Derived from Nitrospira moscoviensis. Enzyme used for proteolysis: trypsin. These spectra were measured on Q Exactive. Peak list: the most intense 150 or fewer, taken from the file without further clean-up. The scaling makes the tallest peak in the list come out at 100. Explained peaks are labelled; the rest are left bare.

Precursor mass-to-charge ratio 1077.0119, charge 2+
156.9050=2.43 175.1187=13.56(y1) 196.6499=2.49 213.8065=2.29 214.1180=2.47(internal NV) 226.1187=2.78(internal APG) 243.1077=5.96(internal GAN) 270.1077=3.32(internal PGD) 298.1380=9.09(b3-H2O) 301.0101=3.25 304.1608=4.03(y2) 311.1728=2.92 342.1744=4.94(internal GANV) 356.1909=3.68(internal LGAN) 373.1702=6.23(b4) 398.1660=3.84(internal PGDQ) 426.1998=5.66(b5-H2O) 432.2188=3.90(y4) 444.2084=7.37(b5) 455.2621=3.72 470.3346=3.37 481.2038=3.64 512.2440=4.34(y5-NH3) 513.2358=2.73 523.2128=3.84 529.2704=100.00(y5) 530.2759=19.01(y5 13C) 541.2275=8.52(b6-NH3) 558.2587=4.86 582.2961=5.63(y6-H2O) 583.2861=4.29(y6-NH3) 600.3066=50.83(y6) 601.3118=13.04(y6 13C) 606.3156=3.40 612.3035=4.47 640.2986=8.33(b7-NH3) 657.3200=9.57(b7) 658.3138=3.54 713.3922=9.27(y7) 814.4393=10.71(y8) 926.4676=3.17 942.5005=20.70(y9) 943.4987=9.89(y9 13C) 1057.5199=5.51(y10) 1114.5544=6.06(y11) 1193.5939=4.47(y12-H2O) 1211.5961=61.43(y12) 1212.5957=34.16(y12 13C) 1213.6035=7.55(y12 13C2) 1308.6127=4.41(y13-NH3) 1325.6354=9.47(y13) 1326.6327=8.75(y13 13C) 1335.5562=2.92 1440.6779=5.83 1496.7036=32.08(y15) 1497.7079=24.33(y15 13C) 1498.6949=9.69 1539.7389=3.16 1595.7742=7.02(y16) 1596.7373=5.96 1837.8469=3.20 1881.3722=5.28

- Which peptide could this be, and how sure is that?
    DSLGANVGNNPGDQTIAPGAER (very strong)

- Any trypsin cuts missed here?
  Missed sites: 0.

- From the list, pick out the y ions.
  y1, y2, y4, y5, y6, y7, y8, y9, y10, y11, y12, y13, y15 and y16.

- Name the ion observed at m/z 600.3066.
  That's y6 at m/z 600.3066, in other words the last 6 residues (APGAER), charge 1+.

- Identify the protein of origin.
  Plastocyanin-like domain-containing protein (NITMOv2_3660, A0A0K2GHG0), residues 1322 to 1343.